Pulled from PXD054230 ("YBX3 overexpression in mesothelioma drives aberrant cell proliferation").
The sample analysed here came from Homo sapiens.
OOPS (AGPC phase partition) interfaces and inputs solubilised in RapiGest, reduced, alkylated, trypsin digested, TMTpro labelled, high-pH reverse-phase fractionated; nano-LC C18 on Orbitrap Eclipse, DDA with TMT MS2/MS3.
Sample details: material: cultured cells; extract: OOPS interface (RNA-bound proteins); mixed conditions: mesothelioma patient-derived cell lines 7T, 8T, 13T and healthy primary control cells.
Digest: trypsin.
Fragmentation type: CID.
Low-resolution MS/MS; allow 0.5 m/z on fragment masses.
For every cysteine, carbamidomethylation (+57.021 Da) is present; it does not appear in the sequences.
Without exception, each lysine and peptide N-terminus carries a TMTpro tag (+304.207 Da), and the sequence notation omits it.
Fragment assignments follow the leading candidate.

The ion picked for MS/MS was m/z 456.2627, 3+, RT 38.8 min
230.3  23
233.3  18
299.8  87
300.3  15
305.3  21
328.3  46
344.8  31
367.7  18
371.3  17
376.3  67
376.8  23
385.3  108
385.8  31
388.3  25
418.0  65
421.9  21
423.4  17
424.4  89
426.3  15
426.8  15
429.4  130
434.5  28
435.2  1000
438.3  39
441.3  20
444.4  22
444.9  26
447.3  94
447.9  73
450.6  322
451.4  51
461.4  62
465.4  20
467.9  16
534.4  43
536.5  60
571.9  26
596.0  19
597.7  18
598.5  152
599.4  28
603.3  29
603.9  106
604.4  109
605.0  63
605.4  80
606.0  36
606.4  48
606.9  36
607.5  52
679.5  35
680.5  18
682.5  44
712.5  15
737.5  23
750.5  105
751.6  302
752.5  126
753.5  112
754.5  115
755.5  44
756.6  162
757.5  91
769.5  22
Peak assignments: 461.4 is b2; 328.3 is b4²⁺; 751.6 is b5-H2O; 299.8 is b3²⁺ or y2²⁺; 385.3 is y4²⁺ or b5²⁺; 598.5 is y2 or b3; 450.6 is parent-H2O³⁺; 752.5 is b5-H2O iso1
Best match: GVHGNM(ox)K [0.90]
Mods: oxidation on M6; Calculated monoisotopic mass: 1365.7684 Da; Mass error: -1.6 ppm; Share of listed intensity explained: 25%; Cleavages seen: 2 of 6; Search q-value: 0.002; Order taken from the database: G1-V2, H3-G4, N5-K7